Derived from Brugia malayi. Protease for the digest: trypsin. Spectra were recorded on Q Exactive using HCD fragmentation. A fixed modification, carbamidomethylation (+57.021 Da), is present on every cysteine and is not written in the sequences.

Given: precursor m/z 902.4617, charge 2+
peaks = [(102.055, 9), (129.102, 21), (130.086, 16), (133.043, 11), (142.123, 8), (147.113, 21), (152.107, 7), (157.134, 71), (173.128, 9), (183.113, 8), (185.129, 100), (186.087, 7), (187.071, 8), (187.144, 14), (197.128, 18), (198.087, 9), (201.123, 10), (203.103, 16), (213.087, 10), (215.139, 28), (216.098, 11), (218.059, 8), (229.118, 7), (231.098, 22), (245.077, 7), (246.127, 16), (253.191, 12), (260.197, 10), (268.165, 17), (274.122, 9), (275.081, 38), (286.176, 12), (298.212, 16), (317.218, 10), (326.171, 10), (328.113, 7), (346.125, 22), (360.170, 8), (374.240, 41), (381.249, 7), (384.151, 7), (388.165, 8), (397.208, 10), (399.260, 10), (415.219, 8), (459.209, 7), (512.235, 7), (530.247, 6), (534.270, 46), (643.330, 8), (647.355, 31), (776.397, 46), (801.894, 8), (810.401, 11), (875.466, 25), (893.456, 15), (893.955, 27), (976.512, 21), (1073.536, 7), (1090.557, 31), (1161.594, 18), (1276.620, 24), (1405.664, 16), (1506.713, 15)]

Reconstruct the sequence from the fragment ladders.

The precursor appears at m/z 902.4617 with charge 2+; its neutral mass is 1802.909 Da.

y ladder (C-terminus first), start = water + proton (19.018):
y1 147.113: +128.095 = K
y2 260.197: +113.084 = L/I
y3 317.218: +57.021 = G
y4 374.240: +57.022 = G
y5 534.270: +160.030 = C(+57.02)
y6 647.355: +113.085 = L/I
y7 776.397: +129.042 = E
y8 875.466: +99.069 = V
y9 976.512: +101.046 = T
y10 1090.557: +114.045 = N
y11 1161.594: +71.037 = A
y12 1276.620: +115.026 = D
y13 1405.664: +129.044 = E
y14 1506.713: +101.049 = T
The gap from the last y ion to the whole peptide (MH+) is 297.20, which corresponds to a stretch that the mass alone does not identify

b series read N-terminus first; origin at a proton (1.007):
b2 185.129: +184.122 = a gap, perhaps A + L/I
b3 298.212: +113.083 = L/I
b4 399.260: +101.048 = T
b6 643.330: +244.070 = a gap, perhaps D + E, or M(+15.99) + P

Together the steps give <gap 184.122>LTEDANTVELCGGLK, with each open stretch written as its mass. L stands for leucine or isoleucine, which have the same mass.

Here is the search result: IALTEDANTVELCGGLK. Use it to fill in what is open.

184.122: IA, 184.121 by calculation
Calculated mass 1802.908 Da; observed 1802.909 Da.

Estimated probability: 0.99
Interpreted peaks:
147.113 → y1
260.197 → y2
317.218 → y3
374.240 → y4
534.270 → y5
647.355 → y6
776.397 → y7
875.466 → y8
976.512 → y9
1090.557 → y10
1161.594 → y11
1276.620 → y12
1405.664 → y13
1506.713 → y14
810.401 → y15 2+
185.129 → b2
298.212 → b3
399.260 → b4
643.330 → b6
129.102 → y1-H2O
130.086 → y1-NH3
1073.536 → y10-NH3
801.894 → y15-NH3 2+
381.249 → b4-H2O
157.134 → a2
893.456 → prec-H2O 2+
893.955 → prec-NH3 2+
173.128 → internal-TV-CO
183.113 → internal-TV-H2O
186.087 → internal-AN
187.071 → internal-DA
187.144 → internal-LT-CO
197.128 → internal-LT-H2O
198.087 → internal-NT-H2O
201.123 → internal-TV
203.103 → internal-TE-CO
213.087 → internal-TE-H2O
215.139 → internal-LT
216.098 → internal-NT
218.059 → internal-CG
229.118 → internal-VE
231.098 → internal-TE
245.077 → internal-ED
246.127 → internal-LC-CO
268.165 → internal-ALT-H2O
274.122 → internal-LC
275.081 → internal-CGG
286.176 → internal-ALT
328.113 → internal-TED-H2O
346.125 → internal-TED
388.165 → internal-LCGG
415.219 → internal-ALTE
459.209 → internal-LTED
102.055 → immonium E
133.043 → immonium C(cam)